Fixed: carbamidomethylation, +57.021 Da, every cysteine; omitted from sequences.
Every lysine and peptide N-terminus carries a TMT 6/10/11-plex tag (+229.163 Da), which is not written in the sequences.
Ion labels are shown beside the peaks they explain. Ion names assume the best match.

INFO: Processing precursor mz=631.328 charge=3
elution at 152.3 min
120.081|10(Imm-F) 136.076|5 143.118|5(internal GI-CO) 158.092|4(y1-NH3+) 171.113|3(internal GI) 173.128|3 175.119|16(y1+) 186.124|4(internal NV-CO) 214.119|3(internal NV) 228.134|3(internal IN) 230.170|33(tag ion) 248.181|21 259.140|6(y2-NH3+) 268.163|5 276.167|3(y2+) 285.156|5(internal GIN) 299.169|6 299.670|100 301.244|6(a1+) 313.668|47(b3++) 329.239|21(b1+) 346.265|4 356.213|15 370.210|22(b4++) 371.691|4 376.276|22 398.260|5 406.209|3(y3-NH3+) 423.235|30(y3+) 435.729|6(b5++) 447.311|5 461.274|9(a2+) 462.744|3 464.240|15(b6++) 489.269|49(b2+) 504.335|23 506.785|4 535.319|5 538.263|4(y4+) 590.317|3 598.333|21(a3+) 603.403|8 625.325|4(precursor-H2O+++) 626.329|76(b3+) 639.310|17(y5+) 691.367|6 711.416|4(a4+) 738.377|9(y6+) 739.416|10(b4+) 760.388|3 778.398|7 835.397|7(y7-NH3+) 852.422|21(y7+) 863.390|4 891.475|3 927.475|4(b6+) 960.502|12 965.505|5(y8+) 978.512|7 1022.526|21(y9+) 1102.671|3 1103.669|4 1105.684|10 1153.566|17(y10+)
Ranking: {"VCHLMGINVTDFTR": 0.99}
Chemical formula: C79[13C]4H135N22[15N]O23S2; Calculated monoisotopic mass: 1890.9647 Da; Backbone bonds with an ion: 13 of 13; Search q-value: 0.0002; Protein's organism: Homo sapiens; Neutral mass: 1890.962 Da

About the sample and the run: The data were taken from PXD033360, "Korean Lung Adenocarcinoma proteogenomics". The biological material was derived from Homo sapiens. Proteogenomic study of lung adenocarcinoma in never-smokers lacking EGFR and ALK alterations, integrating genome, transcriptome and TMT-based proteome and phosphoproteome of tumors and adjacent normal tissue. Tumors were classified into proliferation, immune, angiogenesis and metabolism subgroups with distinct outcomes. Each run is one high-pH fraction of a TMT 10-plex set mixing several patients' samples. Sample conditions: material: lung tissue; clinical group: never-smoker lung adenocarcinoma without EGFR or ALK alteration; extract: tryptic peptides, high-pH reversed-phase fraction, global proteome; fraction: 21. Peptides were generated by digestion with trypsin. Fragment spectra were generated by HCD and measured on Q Exactive.